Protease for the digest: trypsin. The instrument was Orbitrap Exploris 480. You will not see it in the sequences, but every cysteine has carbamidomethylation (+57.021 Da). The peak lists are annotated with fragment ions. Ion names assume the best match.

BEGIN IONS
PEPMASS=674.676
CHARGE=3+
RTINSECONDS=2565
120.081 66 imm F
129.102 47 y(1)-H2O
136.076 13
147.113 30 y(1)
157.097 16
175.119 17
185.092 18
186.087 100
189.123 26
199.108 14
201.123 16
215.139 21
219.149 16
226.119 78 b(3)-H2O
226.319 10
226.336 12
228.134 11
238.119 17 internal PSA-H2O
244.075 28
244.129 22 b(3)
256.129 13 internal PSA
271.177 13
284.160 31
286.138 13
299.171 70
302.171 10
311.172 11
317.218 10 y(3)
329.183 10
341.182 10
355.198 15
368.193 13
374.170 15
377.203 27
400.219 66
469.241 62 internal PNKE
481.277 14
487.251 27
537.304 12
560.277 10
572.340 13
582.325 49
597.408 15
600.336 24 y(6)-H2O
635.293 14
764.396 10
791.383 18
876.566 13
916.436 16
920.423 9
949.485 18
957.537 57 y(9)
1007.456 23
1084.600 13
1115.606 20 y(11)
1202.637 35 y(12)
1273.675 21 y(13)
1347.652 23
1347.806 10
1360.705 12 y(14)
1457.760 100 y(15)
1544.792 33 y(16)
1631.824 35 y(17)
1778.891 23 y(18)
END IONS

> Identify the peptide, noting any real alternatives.
GSVFSSPSASGTPNKETAGLK - 99%

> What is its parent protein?
Non-muscle caldesmon (Cald1, Q62736), residues 457 to 477.